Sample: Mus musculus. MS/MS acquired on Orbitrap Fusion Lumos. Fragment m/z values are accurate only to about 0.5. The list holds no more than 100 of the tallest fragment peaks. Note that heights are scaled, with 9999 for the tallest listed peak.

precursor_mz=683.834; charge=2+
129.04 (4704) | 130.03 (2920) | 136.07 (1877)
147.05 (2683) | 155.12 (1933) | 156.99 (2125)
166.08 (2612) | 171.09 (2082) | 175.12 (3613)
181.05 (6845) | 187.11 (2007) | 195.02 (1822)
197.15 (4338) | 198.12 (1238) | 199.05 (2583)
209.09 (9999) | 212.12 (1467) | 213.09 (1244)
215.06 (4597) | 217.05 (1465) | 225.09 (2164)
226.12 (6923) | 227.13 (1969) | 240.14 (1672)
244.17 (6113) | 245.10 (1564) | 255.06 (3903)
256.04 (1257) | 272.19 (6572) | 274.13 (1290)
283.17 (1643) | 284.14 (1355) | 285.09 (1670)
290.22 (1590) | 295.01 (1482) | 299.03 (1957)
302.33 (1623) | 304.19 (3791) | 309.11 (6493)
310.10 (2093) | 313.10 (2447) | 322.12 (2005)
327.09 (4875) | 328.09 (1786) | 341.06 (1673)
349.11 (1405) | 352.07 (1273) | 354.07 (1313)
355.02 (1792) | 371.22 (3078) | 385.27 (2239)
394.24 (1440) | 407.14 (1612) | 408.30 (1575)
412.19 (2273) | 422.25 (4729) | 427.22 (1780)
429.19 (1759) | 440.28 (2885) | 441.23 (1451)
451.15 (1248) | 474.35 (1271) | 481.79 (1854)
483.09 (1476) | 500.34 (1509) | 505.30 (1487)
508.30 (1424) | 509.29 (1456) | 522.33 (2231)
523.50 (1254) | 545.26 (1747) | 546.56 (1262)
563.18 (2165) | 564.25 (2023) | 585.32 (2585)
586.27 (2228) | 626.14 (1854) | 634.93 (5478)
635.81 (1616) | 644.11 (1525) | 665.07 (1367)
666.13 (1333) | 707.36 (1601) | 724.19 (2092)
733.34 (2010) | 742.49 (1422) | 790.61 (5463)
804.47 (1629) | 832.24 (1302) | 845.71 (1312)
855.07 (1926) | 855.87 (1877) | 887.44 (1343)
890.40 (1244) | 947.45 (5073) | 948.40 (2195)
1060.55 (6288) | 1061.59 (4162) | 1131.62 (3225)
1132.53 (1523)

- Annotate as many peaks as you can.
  {"175.12": "y1 +R", "272.19": "y2 +P", "385.27": "y3 +L", "522.33": "y4 +H", "209.09": "b2 +HA", "322.12": "b3 +L", "890.40": "y8-98", "947.45": "y9-98", "1060.55": "y10-98", "1131.62": "y11-98", "304.19": "b3-18", "585.32": "b6-18", "181.05": "a2", "505.30": "b6-98 or y4-17", "634.93": "p-98^2+", "948.40": "y9-98 isotope", "1061.59": "y10-98 isotope", "1132.53": "y11-98 isotope"}

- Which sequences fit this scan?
  1. HALGGS(ph)LEHLPR, confident